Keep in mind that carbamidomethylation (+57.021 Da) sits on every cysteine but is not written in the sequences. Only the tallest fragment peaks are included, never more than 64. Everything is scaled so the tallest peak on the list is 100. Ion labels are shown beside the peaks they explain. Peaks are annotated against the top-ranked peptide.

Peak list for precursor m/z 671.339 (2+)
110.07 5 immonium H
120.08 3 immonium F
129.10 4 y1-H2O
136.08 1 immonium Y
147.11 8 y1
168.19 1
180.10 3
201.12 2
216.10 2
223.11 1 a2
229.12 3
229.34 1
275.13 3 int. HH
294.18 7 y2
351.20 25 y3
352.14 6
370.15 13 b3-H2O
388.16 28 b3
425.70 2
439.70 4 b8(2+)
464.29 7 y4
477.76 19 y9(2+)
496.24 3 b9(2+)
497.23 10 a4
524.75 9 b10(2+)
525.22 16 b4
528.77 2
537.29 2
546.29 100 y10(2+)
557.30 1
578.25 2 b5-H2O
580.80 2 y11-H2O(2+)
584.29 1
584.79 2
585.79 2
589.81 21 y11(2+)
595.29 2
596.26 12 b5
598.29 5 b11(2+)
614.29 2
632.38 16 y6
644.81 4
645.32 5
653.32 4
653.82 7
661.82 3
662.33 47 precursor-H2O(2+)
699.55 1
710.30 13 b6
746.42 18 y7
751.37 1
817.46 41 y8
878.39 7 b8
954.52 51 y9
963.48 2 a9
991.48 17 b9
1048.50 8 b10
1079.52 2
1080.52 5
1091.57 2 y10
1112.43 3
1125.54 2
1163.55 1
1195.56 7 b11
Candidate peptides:
1. YSHHANPAIGFK 99%
Modifications: none; Molecular formula: C62H88N18O16; Monoisotopic mass: 1340.6626 Da; Share of listed intensity explained: 88%; Backbone bonds with an ion: 10 of 11

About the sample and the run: Recorded for this sample: run type: standard. These are HCD spectra. These are synthetic peptides, not a digest.